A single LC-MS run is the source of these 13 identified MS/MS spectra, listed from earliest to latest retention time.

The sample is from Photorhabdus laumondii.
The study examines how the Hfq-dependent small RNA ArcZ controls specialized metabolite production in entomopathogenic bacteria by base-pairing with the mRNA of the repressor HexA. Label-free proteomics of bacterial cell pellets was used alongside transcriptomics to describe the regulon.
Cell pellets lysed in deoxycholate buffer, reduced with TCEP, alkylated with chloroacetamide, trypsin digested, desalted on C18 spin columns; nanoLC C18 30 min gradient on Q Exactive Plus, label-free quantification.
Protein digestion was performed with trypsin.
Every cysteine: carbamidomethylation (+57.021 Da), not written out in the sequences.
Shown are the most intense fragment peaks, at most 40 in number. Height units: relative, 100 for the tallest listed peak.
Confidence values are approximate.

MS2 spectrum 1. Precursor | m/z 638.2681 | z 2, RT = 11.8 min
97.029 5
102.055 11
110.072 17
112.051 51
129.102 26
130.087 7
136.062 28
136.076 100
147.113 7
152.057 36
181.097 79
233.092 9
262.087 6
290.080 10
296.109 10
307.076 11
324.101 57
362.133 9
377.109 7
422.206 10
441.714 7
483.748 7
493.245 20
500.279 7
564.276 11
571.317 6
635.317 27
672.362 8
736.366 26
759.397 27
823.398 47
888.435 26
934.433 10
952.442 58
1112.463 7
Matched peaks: {"imm(E)": 102.055, "y1-H2O": 129.102, "y1-NH3": 130.087, "imm(Y)": 136.076, "y1": 147.113, "int(CE-CO)": 262.087, "int(CE)": 290.080, "a2": 296.109, "b2": 324.101, "int(CES)": 377.109, "y3": 422.206, "y4": 493.245, "y5-CH4SO": 500.279, "y5": 564.276, "y6-CH4SO": 571.317, "y6": 635.317, "y7-CH4SO": 672.362, "y7": 736.366, "y8-CH4SO": 759.397, "y8": 823.398, "y9-CH4SO": 888.435, "y9-H2O": 934.433, "y9": 952.442, "y10": 1112.463}
Sequence: YCESTAAAM(ox)QK
Confidence: fairly high

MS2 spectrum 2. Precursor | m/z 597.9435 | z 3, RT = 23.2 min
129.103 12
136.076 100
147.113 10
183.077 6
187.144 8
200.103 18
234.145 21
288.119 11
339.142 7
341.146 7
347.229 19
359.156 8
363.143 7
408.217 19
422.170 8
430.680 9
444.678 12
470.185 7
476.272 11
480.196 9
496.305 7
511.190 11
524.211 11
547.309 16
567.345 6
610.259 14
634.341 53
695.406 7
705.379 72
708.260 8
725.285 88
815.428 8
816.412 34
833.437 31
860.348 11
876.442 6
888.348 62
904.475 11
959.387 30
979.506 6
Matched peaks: {"y1-H2O": 129.103, "imm(Y)": 136.076, "y1": 147.113, "int(AQ)": 200.103, "y2": 234.145, "int(SAE)": 288.119, "b3": 339.142, "y3": 347.229, "int(ASAE)": 359.156, "b7^2+": 363.143, "y8-H2O^2+": 408.217, "b8^2+": 444.678, "y4": 476.272, "b9^2+": 480.196, "b5": 511.190, "y5": 547.309, "b6": 610.259, "y6": 634.341, "y7": 705.379, "b7-NH3": 708.260, "b7": 725.285, "y8-H2O": 815.428, "y8-NH3": 816.412, "y8": 833.437, "a8": 860.348, "b8": 888.348, "y9": 904.475, "b9": 959.387}
Sequence: NSHGDVDYAQASAELSK
Confidence: high

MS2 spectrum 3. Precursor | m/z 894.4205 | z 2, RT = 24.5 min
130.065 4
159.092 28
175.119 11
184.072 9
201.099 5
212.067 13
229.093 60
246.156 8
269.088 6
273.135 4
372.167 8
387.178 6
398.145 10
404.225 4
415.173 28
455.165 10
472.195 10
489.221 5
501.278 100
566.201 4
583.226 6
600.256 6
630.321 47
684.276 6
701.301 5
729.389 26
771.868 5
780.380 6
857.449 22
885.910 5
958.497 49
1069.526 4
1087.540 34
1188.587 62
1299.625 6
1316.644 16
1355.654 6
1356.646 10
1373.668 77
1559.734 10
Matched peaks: {"imm(W)": 159.092, "y1": 175.119, "a2": 201.099, "b2-NH3": 212.067, "b2": 229.093, "y2": 246.156, "int(WGQ)": 372.167, "a3": 387.178, "b3-NH3": 398.145, "y4": 404.225, "b3": 415.173, "b4-NH3": 455.165, "b4": 472.195, "y5": 501.278, "b5-NH3": 583.226, "b5": 600.256, "y6": 630.321, "b6-NH3": 684.276, "b6": 701.301, "y7": 729.389, "y14-NH3^2+": 771.868, "y14^2+": 780.380, "y8": 857.449, "precursor-NH3^2+": 885.910, "y9": 958.497, "y10-H2O": 1069.526, "y10": 1087.540, "y11": 1188.587, "y12-NH3": 1299.625, "y12": 1316.644, "y13-H2O": 1355.654, "y13-NH3": 1356.646, "y13": 1373.668, "y14": 1559.734}
Sequence: NNWGQTETQVEPSAAR
Confidence: high

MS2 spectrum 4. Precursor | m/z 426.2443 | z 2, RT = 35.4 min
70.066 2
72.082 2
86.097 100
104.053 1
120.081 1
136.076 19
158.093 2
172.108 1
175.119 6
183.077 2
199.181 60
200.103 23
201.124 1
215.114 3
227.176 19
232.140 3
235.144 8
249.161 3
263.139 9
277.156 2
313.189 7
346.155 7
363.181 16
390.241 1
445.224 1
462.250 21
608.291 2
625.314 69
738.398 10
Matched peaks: {"imm(V)": 72.082, "imm(L/I)": 86.097, "imm(M)": 104.053, "imm(Y)": 136.076, "y1-NH3": 158.093, "y1": 175.119, "a2": 199.181, "y2-NH3": 215.114, "b2": 227.176, "y2": 232.140, "int(YV-CO)": 235.144, "int(LY-CO)": 249.161, "int(YV)": 263.139, "int(LY)": 277.156, "y3-NH3": 346.155, "y3": 363.181, "b3": 390.241, "y4-NH3": 445.224, "y4": 462.250, "y5-NH3": 608.291, "y5": 625.314, "y6": 738.398}
Sequence: LLYVMGR
Confidence: high

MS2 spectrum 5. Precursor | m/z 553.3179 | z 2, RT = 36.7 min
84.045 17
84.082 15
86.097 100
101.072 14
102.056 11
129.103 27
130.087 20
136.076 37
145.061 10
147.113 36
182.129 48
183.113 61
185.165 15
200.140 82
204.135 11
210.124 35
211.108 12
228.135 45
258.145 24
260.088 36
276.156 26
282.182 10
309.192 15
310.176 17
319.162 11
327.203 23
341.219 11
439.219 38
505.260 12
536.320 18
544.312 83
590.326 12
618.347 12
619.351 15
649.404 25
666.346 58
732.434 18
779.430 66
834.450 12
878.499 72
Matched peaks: {"imm(E-H2O)": 84.045, "imm(K-NH3)": 84.082, "imm(L/I)": 86.097, "a1": 101.072, "imm(E)": 102.056, "y1-H2O": 129.103, "y1-NH3": 130.087, "imm(Y)": 136.076, "y1": 147.113, "a2": 200.140, "b2-H2O": 210.124, "b2-NH3": 211.108, "b2": 228.135, "y2-H2O": 258.145, "y2": 276.156, "b3-H2O": 309.192, "b3-NH3": 310.176, "b3": 327.203, "int(LNL)": 341.219, "y3": 439.219, "b5-H2O": 536.320, "precursor-H2O^2+": 544.312, "b6-H2O": 649.404, "y5": 666.346, "y6": 779.430, "y7": 878.499}
Sequence: QVVLNLYEK
Confidence: high
Likely also present: SGDILISVDGK (2+), giving b2 145.061, y2 204.135, b3 260.088, y3 319.162, y5 505.260, y6 618.347

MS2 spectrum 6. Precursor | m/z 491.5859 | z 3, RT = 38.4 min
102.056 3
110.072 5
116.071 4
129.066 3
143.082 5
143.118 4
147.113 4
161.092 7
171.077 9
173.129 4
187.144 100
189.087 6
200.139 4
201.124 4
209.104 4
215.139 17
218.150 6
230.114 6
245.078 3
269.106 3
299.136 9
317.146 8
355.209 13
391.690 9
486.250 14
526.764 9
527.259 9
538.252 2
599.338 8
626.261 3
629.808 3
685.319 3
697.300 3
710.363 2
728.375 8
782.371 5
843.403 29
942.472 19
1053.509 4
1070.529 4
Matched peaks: {"imm(E)": 102.056, "imm(H)": 110.072, "y1": 147.113, "int(ST-CO)": 161.092, "int(ST-H2O)": 171.077, "a2": 187.144, "int(ST)": 189.087, "y2-H2O": 200.139, "y2-NH3": 201.124, "int(HA)": 209.104, "b2": 215.139, "y2": 218.150, "int(TQ)": 230.114, "int(DE)": 245.078, "int(MH)": 269.106, "int(STQ-H2O)": 299.136, "int(STQ)": 317.146, "y3": 355.209, "y4": 486.250, "y9-H2O^2+": 526.764, "y9-NH3^2+": 527.259, "y5": 599.338, "y11^2+": 629.808, "y6-H2O": 710.363, "y6": 728.375, "y7": 843.403, "y8": 942.472, "y9-NH3": 1053.509, "y9": 1070.529}
Sequence: TLSTQVDEIMHAK
Confidence: high

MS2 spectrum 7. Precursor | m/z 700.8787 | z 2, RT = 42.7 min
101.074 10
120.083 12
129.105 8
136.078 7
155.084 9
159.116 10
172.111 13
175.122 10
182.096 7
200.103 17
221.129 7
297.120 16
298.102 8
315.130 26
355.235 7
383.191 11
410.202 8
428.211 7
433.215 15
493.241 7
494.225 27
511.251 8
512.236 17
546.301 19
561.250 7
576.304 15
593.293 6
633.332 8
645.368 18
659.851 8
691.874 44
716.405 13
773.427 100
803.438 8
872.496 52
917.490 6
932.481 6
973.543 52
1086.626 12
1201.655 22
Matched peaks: {"imm(Q)": 101.074, "a2": 172.111, "b2": 200.103, "b3-H2O": 297.120, "b3-NH3": 298.102, "b3": 315.130, "b4-H2O": 410.202, "b4": 428.211, "y4": 433.215, "b5-H2O": 511.251, "b5-NH3": 512.236, "y5": 546.301, "y6": 645.368, "precursor-H2O^2+": 691.874, "y7": 716.405, "y8": 773.427, "y9": 872.496, "y10": 973.543, "y11": 1086.626, "y12": 1201.655}
Sequence: QADLTVGAVLSGNR
Confidence: high
Likely also present: IIQLEGIAGTSAAR (2+), giving y1 175.122, b3 355.235, y7 633.332, y9 803.438, y10 932.481

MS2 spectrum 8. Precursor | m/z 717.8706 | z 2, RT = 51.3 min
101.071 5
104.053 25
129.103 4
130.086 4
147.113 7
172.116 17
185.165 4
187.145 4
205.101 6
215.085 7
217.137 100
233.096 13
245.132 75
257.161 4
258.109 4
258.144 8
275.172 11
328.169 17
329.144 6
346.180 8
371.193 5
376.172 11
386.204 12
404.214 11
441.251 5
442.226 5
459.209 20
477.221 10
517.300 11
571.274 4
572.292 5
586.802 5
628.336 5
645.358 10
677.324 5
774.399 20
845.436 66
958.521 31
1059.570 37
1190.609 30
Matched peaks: {"imm(Q)": 101.071, "imm(M)": 104.053, "y1-H2O": 129.103, "y1-NH3": 130.086, "y1": 147.113, "int(MT-CO)": 205.101, "int(MT-H2O)": 215.085, "a2": 217.137, "int(MT)": 233.096, "b2": 245.132, "y2-H2O": 257.161, "int(EQ)": 258.109, "y2-NH3": 258.144, "y2": 275.172, "int(LMT-H2O)": 328.169, "int(AEQ)": 329.144, "int(LMT)": 346.180, "int(EQL)": 371.193, "b3": 376.172, "y3-H2O": 386.204, "y3": 404.214, "int(IAEQ)": 442.226, "b4-H2O": 459.209, "b4": 477.221, "y4": 517.300, "b5-H2O": 572.292, "y10-H2O^2+": 586.802, "y5-NH3": 628.336, "y5": 645.358, "y6": 774.399, "y7": 845.436, "y8": 958.521, "y9": 1059.570, "y10": 1190.609}
Sequence: MLMTIAEQLEQK
Confidence: high

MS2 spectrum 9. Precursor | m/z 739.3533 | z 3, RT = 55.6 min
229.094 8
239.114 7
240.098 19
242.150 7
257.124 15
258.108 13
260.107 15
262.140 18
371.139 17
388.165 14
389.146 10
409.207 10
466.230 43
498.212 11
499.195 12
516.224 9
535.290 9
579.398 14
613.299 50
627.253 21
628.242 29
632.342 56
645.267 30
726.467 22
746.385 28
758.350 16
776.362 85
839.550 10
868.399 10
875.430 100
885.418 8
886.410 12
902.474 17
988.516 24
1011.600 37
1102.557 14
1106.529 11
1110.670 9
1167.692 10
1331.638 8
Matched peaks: {"int(NN)": 229.094, "b2-H2O": 239.114, "b2-NH3": 240.098, "int(LQ)": 242.150, "b2": 257.124, "int(QE)": 258.108, "int(QM)": 260.107, "y2": 262.140, "b3-NH3": 371.139, "b3": 388.165, "int(MQE)": 389.146, "y3": 409.207, "y4": 466.230, "b4-H2O": 498.212, "b4-NH3": 499.195, "b4": 516.224, "y5": 613.299, "b5-H2O": 627.253, "b5-NH3": 628.242, "b5": 645.267, "b6": 758.350, "y6": 776.362, "b7-H2O": 868.399, "y7": 875.430, "b7": 886.410, "y8": 988.516, "y9": 1102.557}
Sequence: QQMQELQNNNIVYFGFDK
Confidence: high

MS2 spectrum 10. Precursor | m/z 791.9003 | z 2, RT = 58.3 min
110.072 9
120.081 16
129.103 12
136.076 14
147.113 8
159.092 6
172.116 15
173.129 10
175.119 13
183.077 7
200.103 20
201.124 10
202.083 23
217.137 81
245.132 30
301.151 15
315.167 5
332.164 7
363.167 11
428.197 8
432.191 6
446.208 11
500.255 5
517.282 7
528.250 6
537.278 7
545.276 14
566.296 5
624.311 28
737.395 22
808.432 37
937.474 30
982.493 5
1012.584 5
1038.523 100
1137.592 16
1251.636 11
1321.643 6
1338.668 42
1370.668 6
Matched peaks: {"imm(F)": 120.081, "int(IS-CO)": 173.129, "y1": 175.119, "int(IS)": 201.124, "int(SN)": 202.083, "a2": 217.137, "b2": 245.132, "int(SNV)": 301.151, "int(ISN)": 315.167, "b3": 332.164, "int(NFT)": 363.167, "b4-H2O": 428.197, "b4": 446.208, "a5": 517.282, "b5-NH3": 528.250, "y4": 537.278, "b5": 545.276, "y5": 624.311, "y6": 737.395, "y7": 808.432, "y8": 937.474, "y9": 1038.523, "y10": 1137.592, "y11": 1251.636, "y12-NH3": 1321.643, "y12": 1338.668}
Sequence: MISNVTEALSNFTR
Confidence: high

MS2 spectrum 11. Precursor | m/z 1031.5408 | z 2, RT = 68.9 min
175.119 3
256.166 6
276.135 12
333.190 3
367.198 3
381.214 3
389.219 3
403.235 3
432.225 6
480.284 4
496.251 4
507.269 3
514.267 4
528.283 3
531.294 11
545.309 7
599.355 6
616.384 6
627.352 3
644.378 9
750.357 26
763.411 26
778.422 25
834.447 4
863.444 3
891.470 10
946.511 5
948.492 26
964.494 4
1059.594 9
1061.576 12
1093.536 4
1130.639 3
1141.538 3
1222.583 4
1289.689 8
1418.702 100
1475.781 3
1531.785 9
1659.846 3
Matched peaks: {"y1": 175.119, "b3": 256.166, "int(FQ)": 276.135, "int(FQI)": 389.219, "b4": 403.235, "int(GVFQ)": 432.225, "b5-NH3": 514.267, "b5": 531.294, "a6": 616.384, "b6-NH3": 627.352, "b6": 644.378, "y6": 750.357, "y7": 863.444, "y8": 964.494, "y9": 1093.536, "y10": 1222.583, "y12": 1418.702, "y13": 1531.785, "y14": 1659.846}
Sequence: VGVFQIPVEETLPPYSMR
Confidence: high
Likely also present: HAAQVTGLPAIADDSGLSVDILGGAPGIYSAR (3+), giving y3 333.190, y4 496.251, b5 507.269, y7 763.411, b8 778.422, y8 834.447, y9 891.470, b10 946.511, y10 948.492, b11 1059.594, y11 1061.576, b12 1130.639, y13 1289.689, y15 1475.781

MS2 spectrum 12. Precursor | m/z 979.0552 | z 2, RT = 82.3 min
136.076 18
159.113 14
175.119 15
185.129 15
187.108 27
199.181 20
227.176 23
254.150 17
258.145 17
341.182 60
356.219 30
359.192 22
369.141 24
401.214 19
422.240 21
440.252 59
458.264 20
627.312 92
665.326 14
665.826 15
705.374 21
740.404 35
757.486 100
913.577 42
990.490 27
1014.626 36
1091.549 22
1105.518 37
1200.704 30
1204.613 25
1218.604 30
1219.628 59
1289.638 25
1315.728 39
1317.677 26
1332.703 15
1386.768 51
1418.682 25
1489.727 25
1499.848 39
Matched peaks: {"a2": 159.113, "int(IA)": 185.129, "b2": 187.108, "int(LL-CO)": 199.181, "int(LL)": 227.176, "int(GVP)": 254.150, "b3": 258.145, "b4-H2O": 341.182, "b4": 359.192, "b5-H2O": 440.252, "b5": 458.264, "y7": 757.486, "y9": 913.577, "y10": 1014.626, "y11": 1200.704, "y12": 1315.728, "y13": 1386.768, "y14": 1499.848}
Sequence: SVATVIADWTGVPLSSLLK
Confidence: high

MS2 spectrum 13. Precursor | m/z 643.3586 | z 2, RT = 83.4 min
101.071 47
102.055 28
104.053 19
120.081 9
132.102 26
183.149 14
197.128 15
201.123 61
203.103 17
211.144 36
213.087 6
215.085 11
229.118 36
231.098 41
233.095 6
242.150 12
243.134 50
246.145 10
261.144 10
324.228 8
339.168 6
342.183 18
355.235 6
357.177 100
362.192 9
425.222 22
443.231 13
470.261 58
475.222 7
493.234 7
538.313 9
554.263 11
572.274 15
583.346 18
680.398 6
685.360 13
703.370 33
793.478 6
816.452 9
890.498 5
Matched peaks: {"imm(Q)": 101.071, "imm(E)": 102.055, "imm(M)": 104.053, "y1": 132.102, "int(LP-CO)": 183.149, "a2": 201.123, "int(TE-CO)": 203.103, "int(LP)": 211.144, "int(TE-H2O)": 213.087, "int(MT-H2O)": 215.085, "b2": 229.118, "int(TE)": 231.098, "int(MT)": 233.095, "int(LQ)": 242.150, "y2-H2O": 243.134, "y2": 261.144, "int(ILP)": 324.228, "b3-H2O": 339.168, "int(PLM)": 342.183, "int(LQI)": 355.235, "b3": 357.177, "y3": 362.192, "int(PLMT)": 443.231, "b4": 470.261, "y4-H2O": 475.222, "y4": 493.234, "int(PLMTE)": 572.274, "b5": 583.346, "b6": 680.398, "y6-H2O": 685.360, "y6": 703.370, "b7": 793.478, "y7": 816.452}
Sequence: DLQILPLMTEL
Confidence: high